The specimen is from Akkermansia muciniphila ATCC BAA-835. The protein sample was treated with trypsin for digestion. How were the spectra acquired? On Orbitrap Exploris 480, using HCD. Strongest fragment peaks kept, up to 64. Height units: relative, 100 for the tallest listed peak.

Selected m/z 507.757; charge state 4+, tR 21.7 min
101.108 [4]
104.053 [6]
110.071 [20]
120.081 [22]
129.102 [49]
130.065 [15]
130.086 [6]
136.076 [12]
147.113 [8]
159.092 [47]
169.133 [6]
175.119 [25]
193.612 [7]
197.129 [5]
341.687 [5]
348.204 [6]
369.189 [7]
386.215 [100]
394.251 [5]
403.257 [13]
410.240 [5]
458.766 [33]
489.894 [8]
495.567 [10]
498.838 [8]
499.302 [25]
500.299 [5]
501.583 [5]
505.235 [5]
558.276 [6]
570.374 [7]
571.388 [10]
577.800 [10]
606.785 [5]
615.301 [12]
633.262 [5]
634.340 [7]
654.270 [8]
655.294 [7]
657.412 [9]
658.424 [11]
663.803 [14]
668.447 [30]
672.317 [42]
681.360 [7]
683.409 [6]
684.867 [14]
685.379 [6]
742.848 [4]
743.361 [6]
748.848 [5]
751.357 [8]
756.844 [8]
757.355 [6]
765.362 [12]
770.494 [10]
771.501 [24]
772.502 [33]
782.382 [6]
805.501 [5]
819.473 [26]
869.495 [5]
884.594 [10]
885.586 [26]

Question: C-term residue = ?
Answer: R, arginine.

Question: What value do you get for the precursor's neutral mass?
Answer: Applying (m/z − 1.00728) × 4 yields 2026.999 Da.

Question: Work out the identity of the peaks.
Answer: K immonium (101.108), M immonium (104.053), H immonium (110.071), Y immonium (136.076), W immonium (159.092), y1 (175.119), y3++ (193.612), y3-NH3 (369.189), y3 (386.215), y4 (499.302), b9++ (558.276), b10-NH3++ (606.785), b10++ (615.301), b5 (654.270), b11-NH3++ (663.803), b11++ (672.317), y5 (685.379), b12-NH3++ (756.844), b12++ (765.362), b6 (782.382)

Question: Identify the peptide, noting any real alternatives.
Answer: MDRNHKGLYNNWIPNR
Estimated probability: 99%